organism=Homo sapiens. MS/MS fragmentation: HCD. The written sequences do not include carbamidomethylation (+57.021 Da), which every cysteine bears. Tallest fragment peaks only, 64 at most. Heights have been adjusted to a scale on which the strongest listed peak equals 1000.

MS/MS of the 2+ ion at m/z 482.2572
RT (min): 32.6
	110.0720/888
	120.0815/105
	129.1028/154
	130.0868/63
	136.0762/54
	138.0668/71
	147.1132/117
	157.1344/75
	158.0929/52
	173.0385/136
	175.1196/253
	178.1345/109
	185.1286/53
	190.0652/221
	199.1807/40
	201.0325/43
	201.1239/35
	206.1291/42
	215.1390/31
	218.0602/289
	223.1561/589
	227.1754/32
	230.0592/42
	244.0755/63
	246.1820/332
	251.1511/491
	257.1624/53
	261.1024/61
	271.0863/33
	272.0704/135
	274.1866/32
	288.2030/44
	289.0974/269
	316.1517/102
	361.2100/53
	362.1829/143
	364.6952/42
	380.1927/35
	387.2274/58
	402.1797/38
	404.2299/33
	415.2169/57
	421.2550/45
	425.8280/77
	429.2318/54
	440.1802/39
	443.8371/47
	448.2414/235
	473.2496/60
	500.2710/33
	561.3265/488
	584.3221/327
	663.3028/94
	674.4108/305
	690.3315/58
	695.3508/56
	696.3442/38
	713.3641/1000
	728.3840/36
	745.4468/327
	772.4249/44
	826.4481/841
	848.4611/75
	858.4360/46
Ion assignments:
- 175.1196: y1+
- 274.1866: y2+
- 421.2550: y3+
- 584.3221: y4+
- 713.3641: y5+
- 826.4481: y6+
- 251.1511: b2+
- 380.1927: b3+
- 690.3315: b5+
- 158.0929: y1-NH3+
- 257.1624: y2-NH3+
- 404.2299: y3-NH3+
- 695.3508: y5-H2O+
- 696.3442: y5-NH3+
- 362.1829: b3-H2O+
- 223.1561: a2+
- 473.2496: parent-H2O++
- 440.1802: internal-EYF
- 110.0720: immonium H
- 120.0815: immonium F
- 136.0762: immonium Y
Peptide matches:
  HLEYFVR: 99%
Precursor mass error: +2.5 ppm; Protein: Tyrosine 3-monooxygenase (TH, P07101); Taxon: Homo sapiens